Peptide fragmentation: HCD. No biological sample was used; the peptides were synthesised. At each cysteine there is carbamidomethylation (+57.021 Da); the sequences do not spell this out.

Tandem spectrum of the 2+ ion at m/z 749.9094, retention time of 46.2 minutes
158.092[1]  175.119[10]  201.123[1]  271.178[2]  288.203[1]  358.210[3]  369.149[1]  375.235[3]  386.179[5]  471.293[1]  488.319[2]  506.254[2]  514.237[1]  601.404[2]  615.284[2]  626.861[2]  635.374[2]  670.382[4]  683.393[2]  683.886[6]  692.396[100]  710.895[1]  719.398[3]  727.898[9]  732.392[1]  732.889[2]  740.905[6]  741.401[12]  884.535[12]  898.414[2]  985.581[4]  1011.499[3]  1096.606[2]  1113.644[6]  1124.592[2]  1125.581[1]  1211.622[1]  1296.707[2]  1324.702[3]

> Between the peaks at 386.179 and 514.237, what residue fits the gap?
A difference of 128.058 is observed; it matches glutamine (Q), residue mass 128.059.

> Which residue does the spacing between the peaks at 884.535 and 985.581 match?
Gap of 101.046 observed, consistent with residue mass 101.048 for threonine (T).

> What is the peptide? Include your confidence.
DNRQTPWLLSLR
Assignment confidence: 0.99
Alternatives: none

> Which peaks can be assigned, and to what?
692.40 -> y11++, 741.40 -> precursor-NH3++, 884.54 -> y7, 175.12 -> y1, 740.91 -> precursor-H2O++, 1113.64 -> y9, 683.89 -> y11-NH3++, 386.18 -> b3, 985.58 -> y8, 1011.50 -> b8, 375.24 -> y3, 358.21 -> y3-NH3, 1324.70 -> b11, 898.41 -> b7, 1296.71 -> a11, 615.28 -> b5, 488.32 -> y4, 1096.61 -> y9-NH3, 683.39 -> y11-H2O++, 1124.59 -> b9, 635.37 -> y10++, 506.25 -> b8++, 626.86 -> y10-NH3++, 601.40 -> y5, 271.18 -> y2-NH3, 1211.62 -> b10, 369.15 -> b3-NH3, 201.12 -> internal LS, 288.20 -> y2, 158.09 -> y1-NH3, 471.29 -> y4-NH3, 514.24 -> b4

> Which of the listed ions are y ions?
y1, y2, y3, y4, y5, y7, y8, y9, y10 and y11.

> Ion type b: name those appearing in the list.
b3, b4, b5, b7, b8, b9, b10 and b11.

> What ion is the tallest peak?
What appears at m/z 692.396 is y11++, namely the last 11 residues (NRQTPWLLSLR), charge 2+.

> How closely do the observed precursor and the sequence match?
Expected m/z 749.9099; deviation -0.6 ppm.